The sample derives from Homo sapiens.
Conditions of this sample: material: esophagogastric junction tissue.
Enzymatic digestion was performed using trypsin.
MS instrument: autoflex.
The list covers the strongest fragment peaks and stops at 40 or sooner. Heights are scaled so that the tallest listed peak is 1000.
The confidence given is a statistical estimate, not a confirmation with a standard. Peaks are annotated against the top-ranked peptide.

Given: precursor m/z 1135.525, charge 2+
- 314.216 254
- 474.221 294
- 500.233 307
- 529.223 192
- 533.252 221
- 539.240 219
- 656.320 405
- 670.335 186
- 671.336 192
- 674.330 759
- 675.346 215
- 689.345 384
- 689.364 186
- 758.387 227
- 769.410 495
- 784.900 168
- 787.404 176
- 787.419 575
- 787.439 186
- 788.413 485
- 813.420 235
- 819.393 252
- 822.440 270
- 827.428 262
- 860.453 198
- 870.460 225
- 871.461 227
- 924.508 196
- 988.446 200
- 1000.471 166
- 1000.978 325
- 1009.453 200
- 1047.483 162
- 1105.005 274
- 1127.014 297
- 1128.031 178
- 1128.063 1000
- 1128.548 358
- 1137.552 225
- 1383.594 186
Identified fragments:
  474.22 b5
  529.22 PNTES internal
  656.32 b7-H2O
  674.33 b7
  769.41 b8-H2O
  787.42 b8
  870.46 b9-H2O
  871.46 b9-H2O+i
  1127.01 precursor-NH3²⁺
Rank 1: LSSDATVLTPNTESSC[+57.0215]DLMTK - weak
Precursor neutral mass: 2269.035 Da